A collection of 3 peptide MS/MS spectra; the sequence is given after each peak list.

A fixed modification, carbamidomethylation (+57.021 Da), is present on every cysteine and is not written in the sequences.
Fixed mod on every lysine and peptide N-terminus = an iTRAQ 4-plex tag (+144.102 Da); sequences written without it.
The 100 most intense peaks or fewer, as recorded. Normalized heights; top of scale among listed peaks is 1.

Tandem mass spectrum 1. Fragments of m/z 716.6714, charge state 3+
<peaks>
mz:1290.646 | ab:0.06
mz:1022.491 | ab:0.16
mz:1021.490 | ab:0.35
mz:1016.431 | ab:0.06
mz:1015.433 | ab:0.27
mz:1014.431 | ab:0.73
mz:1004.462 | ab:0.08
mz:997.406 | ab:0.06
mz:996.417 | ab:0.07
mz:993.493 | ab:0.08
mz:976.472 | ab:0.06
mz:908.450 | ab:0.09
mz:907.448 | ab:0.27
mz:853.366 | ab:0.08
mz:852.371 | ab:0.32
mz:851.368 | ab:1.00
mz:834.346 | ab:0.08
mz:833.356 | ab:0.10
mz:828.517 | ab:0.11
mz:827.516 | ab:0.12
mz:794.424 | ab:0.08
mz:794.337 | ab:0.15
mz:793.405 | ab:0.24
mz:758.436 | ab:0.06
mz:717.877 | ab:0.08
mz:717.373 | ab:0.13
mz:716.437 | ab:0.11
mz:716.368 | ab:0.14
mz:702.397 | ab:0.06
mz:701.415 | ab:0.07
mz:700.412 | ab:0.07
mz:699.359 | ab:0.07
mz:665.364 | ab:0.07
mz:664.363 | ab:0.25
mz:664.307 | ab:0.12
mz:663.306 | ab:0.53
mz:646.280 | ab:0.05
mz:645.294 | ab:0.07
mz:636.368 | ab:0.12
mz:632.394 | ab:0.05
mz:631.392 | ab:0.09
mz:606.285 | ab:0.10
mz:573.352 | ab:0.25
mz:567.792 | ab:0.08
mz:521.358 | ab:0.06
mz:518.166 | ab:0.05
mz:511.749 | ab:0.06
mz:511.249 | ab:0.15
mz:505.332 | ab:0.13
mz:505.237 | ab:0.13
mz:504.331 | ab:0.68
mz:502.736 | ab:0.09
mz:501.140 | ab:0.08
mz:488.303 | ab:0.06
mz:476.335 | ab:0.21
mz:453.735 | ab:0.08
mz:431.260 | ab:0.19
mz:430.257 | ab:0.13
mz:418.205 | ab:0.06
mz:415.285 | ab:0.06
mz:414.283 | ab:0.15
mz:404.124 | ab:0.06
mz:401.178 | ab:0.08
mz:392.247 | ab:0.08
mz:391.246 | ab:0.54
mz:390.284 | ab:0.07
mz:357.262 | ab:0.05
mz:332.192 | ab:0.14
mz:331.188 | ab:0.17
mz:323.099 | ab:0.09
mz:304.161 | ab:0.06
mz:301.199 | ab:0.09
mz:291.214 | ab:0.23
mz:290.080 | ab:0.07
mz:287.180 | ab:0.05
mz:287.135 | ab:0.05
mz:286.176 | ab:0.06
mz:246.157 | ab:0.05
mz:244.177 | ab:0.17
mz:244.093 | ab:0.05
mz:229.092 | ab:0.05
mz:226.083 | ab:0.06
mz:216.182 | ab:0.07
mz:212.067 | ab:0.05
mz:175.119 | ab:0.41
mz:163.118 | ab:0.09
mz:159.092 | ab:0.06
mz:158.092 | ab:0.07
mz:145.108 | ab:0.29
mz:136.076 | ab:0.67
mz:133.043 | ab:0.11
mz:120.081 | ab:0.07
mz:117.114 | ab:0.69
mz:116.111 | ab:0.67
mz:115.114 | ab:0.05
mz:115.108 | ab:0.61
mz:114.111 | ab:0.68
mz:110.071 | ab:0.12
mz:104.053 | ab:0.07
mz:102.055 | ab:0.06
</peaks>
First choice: VFICENNLYGMGTSNER (very high, 99%)
Modified residues: only the fixed ones
Elemental formula: C88[13C]3H142N25[15N]O30S2
Monoisotopic mass: 2146.9898 Da
Error: +1.2 ppm
Organism: Mus musculus
Observed mass: 2146.992 Da
Stretches of unproven order: G10-M11
Fragment annotation: 851.368: y8, 1014.431: y9, 117.114: reporter, 504.331: b3, 114.111: reporter, 136.076: imm(Y), 116.111: reporter, 115.108: reporter, 391.246: b2, 663.306: y6, 175.119: y1, 1021.490: b7, 852.371: y8 isotope, 145.108: intact tag, 1015.433: y9 isotope, 907.448: b6, 664.363: b4, 793.405: b5, 476.335: a3, 244.177: b1, 1022.491: b7 isotope, 505.332: b3 isotope, 505.237: y4, 664.307: y6 isotope, 636.368: a4, 133.043: imm(C(cam)), 833.356: y8-H2O, 606.285: y5, 908.450: b6 isotope, 1004.462: b7-NH3, 834.346: y8-NH3, 993.493: a7, 401.178: y3-NH3, 392.247: b2 isotope, 665.364: b4 isotope, 158.092: y1-NH3, 290.080: internal-CE, 104.053: imm(M), 120.081: imm(F), 216.182: a1, 645.294: y6-H2O, 996.417: y9-H2O, 1016.431: y9 2nd isotope, 102.055: imm(E), 404.124: internal-CEN, 418.205: y3, 226.083: internal-EN-H2O, 304.161: y2, 997.406: y9-NH3, 244.093: internal-EN, 229.092: internal-NN, 115.114: reporter, 518.166: internal-CENN, 646.280: y6-NH3, 287.135: y2-NH3

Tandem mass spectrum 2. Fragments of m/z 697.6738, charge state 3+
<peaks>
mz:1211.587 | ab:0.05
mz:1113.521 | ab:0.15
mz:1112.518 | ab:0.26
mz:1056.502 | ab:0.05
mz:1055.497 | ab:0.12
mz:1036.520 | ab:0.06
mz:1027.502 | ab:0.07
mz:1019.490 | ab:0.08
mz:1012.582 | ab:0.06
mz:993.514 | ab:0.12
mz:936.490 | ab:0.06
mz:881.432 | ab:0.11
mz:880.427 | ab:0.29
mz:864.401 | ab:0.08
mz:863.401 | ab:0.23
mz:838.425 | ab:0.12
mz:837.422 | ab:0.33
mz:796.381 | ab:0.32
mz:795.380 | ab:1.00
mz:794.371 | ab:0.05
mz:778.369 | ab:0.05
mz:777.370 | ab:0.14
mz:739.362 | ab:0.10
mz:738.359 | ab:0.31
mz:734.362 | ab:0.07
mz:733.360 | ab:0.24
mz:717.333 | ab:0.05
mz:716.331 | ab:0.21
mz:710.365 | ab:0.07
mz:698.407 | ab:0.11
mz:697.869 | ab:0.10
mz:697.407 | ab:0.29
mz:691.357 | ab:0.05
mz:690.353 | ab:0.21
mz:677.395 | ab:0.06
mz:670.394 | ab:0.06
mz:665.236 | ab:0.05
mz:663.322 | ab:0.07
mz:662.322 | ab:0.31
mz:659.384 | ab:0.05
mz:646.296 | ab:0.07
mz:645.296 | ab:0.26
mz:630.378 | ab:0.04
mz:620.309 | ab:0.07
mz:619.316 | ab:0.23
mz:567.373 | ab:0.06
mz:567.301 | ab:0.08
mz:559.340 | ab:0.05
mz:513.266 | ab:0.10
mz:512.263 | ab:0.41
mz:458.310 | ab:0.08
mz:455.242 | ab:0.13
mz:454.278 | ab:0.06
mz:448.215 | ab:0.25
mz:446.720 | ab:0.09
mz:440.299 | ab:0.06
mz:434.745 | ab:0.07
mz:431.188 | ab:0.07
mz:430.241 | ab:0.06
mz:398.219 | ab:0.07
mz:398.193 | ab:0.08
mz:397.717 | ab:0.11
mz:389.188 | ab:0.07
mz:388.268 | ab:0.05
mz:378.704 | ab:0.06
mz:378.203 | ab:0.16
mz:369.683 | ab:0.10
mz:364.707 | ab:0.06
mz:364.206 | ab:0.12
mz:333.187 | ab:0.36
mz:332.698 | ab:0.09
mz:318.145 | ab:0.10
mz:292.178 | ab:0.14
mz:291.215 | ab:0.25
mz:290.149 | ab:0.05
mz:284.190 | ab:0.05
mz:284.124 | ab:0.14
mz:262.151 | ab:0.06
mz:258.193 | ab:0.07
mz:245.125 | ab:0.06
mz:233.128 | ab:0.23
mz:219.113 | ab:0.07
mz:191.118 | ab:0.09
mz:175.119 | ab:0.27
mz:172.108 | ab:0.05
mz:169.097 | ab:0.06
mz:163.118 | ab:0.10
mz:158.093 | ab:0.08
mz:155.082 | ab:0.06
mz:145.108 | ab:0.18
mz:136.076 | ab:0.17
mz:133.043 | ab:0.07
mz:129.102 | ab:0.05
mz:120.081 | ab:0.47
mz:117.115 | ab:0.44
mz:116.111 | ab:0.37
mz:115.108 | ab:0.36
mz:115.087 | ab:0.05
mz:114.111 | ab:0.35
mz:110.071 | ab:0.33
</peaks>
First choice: FYGPEGPYGVFAGR(+0.98)DASR (high, 90%)
Modified residues: citrullination on R14
Elemental formula: C93[13C]3H135N24[15N]O28
Monoisotopic mass: 2089.9979 Da
Error: +0.8 ppm
Organism: Mus musculus
Observed mass: 2090.000 Da
Stretches of unproven order: P4-E5, P7-Y8, G13-R14
Fragment annotation: 795.380: b6, 120.081: imm(F), 117.115: reporter, 512.263: b3, 116.111: reporter, 333.187: y3, 115.108: reporter, 114.111: reporter, 796.381: b6 isotope, 738.359: b5, 662.322: y6, 880.427: y8, 175.119: y1, 645.296: y6-NH3, 1112.518: b9, 448.215: y4, 733.360: y7, 863.401: y8-NH3, 716.331: y7-NH3, 145.108: intact tag, 136.076: imm(Y), 1113.521: b9 isotope, 284.124: internal-GPE, 292.178: b1, 777.370: b6-H2O, 455.242: b2, 1055.497: b8, 881.432: y8 isotope, 739.362: b5 isotope, 513.266: b3 isotope, 318.145: internal-YGP, 191.118: internal-FA-CO, 864.401: y8-NH3 isotope, 158.093: y1-NH3, 1019.490: y10-NH3, 663.322: y6 isotope, 1027.502: a8, 431.188: y4-NH3, 710.365: a5, 734.362: y7 isotope, 646.296: y6-NH3 isotope, 219.113: internal-FA, 155.082: internal-GP, 1036.520: y10, 245.125: y2-NH3, 262.151: y2, 717.333: y7-NH3 isotope, 778.369: b6-H2O isotope, 1211.587: b10, 1056.502: b8 isotope

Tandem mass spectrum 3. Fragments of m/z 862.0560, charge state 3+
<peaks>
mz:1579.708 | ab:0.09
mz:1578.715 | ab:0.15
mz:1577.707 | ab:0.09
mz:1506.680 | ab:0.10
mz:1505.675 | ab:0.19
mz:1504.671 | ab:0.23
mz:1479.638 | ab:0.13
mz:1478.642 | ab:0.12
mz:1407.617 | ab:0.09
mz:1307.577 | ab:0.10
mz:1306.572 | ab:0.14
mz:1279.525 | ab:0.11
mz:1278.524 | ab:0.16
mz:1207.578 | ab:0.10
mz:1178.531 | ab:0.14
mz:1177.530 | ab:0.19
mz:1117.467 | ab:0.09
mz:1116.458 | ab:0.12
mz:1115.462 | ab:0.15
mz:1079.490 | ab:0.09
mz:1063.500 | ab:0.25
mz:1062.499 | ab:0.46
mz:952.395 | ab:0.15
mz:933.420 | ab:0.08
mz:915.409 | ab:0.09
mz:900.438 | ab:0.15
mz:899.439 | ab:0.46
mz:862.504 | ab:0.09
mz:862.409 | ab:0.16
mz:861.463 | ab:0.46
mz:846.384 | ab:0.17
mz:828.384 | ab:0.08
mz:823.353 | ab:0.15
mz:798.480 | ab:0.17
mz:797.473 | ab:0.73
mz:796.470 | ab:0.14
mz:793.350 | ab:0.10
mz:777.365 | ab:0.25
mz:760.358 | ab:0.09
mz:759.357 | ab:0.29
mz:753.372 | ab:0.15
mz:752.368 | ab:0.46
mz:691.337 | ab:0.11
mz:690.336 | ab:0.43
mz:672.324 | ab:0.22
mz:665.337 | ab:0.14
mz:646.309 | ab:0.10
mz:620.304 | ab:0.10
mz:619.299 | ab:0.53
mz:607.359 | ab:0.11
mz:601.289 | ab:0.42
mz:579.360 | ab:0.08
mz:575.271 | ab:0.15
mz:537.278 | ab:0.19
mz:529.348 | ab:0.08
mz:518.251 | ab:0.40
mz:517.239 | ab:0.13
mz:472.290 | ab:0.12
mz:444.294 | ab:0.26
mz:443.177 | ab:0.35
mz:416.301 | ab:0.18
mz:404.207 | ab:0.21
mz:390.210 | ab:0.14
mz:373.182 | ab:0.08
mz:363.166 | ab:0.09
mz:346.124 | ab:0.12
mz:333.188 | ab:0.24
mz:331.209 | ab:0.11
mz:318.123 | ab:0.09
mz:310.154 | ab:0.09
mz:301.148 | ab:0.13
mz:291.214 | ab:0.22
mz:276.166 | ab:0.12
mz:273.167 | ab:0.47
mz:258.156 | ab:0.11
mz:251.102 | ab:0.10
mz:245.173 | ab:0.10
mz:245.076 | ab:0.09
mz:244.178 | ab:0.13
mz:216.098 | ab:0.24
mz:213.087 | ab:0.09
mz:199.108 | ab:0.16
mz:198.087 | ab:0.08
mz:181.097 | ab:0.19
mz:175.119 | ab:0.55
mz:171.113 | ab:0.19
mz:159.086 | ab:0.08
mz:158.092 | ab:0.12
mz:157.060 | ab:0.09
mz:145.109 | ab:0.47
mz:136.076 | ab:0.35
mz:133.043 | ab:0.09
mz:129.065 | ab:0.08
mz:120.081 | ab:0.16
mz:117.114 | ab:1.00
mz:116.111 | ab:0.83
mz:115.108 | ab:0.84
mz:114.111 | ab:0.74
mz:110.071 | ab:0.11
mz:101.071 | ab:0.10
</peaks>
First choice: QMNTASSSQPTEDYFSQFNTR as its M+1 isotope (very high, 99%)
Modified residues: only the fixed ones
Elemental formula: C106[13C]3H163N30[15N]O40S
Monoisotopic mass: 2582.1465 Da
Organism: Mus musculus
Observed mass: 2583.146 Da (M+1 peak)
Stretches of unproven order: S7-Q9
Fragment annotation: 117.114: reporter, 115.108: reporter, 116.111: reporter, 114.111: reporter, 175.119: y1, 619.299: b4, 273.167: b1, 145.109: intact tag, 752.368: y6, 1062.499: y8, 899.439: y7, 690.336: b5, 601.289: b4-H2O, 518.251: b3, 443.177: internal-PTED, 136.076: imm(Y), 759.357: b6-H2O, 777.365: b6, 1063.500: y8 isotope, 216.098: internal-NT, 1504.671: y12, 672.324: b5-H2O, 404.207: b2, 171.113: internal-PT-CO, 181.097: internal-PT-H2O, 1177.530: y9, 1505.675: y12 isotope, 537.278: y4, 846.384: b7-H2O, 120.081: imm(F), 199.108: internal-PT, 900.438: y7 isotope, 753.372: y6 isotope, 1306.572: y10, 1178.531: y9 isotope, 665.337: y5, 390.210: y3, 276.166: y2, 346.124: internal-TED, 158.092: y1-NH3, 691.337: b5 isotope, 258.156: y2-H2O, 101.071: imm(Q), 1307.577: y10 isotope, 245.173: a1, 1506.680: y12 2nd isotope, 620.304: b4 isotope, 760.358: b6-H2O isotope, 1079.490: b9, 245.076: internal-ED, 1407.617: y11, 363.166: internal-FSQ, 198.087: internal-NT-H2O, 373.182: y3-NH3, 933.420: b8-H2O

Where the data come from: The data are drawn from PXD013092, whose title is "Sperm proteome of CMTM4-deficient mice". Sample organism: Mus musculus. The enzyme used for digestion was trypsin. Recorded on Q Exactive.